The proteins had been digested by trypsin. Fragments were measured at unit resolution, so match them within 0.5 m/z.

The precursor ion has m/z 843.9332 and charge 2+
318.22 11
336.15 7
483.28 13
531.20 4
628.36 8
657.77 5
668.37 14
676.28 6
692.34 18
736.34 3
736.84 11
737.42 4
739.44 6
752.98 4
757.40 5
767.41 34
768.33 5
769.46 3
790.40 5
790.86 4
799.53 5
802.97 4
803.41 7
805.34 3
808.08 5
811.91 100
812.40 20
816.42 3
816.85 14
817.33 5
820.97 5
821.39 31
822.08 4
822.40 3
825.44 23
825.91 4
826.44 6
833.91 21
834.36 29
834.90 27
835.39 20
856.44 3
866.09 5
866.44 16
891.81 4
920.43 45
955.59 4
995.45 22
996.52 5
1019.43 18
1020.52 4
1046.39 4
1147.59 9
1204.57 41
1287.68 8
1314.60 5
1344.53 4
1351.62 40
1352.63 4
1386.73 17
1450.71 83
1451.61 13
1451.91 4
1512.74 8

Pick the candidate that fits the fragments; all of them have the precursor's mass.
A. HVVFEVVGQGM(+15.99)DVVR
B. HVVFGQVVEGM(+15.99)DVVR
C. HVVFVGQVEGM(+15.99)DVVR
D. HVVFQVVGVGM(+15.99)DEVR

B, i.e. HVVFGQVVEGM(+15.99)DVVR. Ion matches (b and y): 11 for A, 18 for B, 15 for C and 9 for D.

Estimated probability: 0.99
Identified fragments: 318.22 -> b3-H2O | 336.15 -> b3 | 483.28 -> b4 | 657.77 -> b12++ | 668.37 -> b6 | 676.28 -> y12++ | 692.34 -> y6 | 739.44 -> a7 | 767.41 -> b7 | 768.33 -> b7 isotope | 803.41 -> y7-H2O | 821.39 -> y7 | 834.90 -> prec-H2O++ | 866.44 -> b8 | 920.43 -> y8 | 995.45 -> b9 | 996.52 -> b9 isotope | 1019.43 -> y9 | 1020.52 -> y9 isotope | 1147.59 -> y10 | 1204.57 -> y11 | 1314.60 -> b12 | 1351.62 -> y12 | 1352.63 -> y12 isotope | 1450.71 -> y13 | 1451.61 -> y13 isotope | 1512.74 -> b14